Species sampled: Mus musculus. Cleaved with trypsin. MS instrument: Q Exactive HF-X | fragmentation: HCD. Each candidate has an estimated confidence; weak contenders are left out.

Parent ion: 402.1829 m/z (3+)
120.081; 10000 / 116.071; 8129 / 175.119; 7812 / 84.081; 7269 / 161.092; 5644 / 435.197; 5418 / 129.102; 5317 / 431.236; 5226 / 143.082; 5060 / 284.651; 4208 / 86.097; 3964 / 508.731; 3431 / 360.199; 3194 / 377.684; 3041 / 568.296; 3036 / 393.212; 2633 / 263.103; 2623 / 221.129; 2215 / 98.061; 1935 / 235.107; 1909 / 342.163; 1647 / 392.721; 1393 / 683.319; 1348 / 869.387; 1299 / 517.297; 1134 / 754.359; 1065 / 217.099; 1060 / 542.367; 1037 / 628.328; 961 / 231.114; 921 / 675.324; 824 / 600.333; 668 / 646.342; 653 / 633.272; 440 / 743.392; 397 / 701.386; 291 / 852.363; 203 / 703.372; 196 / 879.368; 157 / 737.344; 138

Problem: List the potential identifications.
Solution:
1. STFDADHAGQR 99%

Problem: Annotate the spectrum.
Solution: 120.081 = F immonium, 161.092 = a2, 175.119 = y1, 235.107 = FD-28 internal, 263.103 = FD internal, 284.651 = y5^2, 342.163 = y6^2, 360.199 = y3, 377.684 = y7^2, 431.236 = y4, 435.197 = y8^2, 508.731 = y9^2, 568.296 = y5, 683.319 = y6, 754.359 = y7, 852.363 = y8-17, 869.387 = y8

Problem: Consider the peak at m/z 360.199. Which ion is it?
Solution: That's y3 at m/z 360.199, in other words the last 3 residues (GQR), charge 1+.